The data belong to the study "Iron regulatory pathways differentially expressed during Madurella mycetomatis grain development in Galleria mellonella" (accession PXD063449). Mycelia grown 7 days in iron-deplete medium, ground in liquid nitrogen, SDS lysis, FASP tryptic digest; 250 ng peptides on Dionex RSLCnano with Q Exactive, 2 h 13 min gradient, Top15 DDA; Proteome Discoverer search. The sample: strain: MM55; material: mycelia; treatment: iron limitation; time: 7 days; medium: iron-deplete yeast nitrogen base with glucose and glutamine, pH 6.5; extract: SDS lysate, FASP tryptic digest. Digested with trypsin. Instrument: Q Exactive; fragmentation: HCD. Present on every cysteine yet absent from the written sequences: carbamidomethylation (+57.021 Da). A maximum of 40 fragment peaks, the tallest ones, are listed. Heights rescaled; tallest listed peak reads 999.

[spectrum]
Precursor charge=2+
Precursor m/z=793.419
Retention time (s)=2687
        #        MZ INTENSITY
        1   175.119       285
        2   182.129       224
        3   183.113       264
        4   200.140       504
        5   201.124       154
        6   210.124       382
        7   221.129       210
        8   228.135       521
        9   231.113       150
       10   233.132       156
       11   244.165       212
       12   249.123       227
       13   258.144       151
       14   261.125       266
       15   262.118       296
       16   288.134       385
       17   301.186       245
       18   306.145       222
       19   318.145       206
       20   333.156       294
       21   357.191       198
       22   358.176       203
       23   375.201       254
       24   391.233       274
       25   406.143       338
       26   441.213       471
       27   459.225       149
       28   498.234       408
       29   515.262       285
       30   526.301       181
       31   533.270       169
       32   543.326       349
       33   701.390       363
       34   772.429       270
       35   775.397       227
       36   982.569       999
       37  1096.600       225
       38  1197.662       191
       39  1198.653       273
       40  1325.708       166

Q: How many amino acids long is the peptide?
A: The peptide has 16 residues.

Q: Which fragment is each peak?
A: 175.119 [y_1], 233.132 [a_2], 261.125 [b_2], 318.145 [b_3], 526.301 [y_5-NH3], 543.326 [y_5], 701.390 [y_7], 772.429 [y_8], 982.569 [y_10], 1096.600 [y_11], 1197.662 [y_12], 1325.708 [y_14]

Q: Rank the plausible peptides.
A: M[+15.9949]LGATNPLASAPGTIR (firm)

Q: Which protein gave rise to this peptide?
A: Nucleoside diphosphate kinase (MMYC01_204891, A0A175VZ89), residues 90 to 105.

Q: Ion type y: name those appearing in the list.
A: y1, y5, y7, y8, y10, y11, y12 and y14.